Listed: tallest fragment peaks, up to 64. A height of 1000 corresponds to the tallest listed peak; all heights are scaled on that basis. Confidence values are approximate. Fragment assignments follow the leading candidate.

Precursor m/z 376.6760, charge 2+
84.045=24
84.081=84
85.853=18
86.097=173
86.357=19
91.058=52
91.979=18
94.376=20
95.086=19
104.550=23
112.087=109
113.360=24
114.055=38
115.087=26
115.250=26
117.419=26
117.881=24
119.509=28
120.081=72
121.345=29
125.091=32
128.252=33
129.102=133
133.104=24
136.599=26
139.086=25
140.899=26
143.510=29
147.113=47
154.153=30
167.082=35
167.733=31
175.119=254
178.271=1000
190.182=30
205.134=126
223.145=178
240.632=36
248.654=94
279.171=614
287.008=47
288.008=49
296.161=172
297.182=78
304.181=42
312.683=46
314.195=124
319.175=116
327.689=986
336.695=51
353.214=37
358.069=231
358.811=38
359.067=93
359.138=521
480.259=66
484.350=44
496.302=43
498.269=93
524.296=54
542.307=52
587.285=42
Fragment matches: -
Peptide call: no confident match

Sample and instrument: Organisms in this study: Saccharomyces cerevisiae and Homo sapiens. Instrument = Orbitrap Fusion Lumos.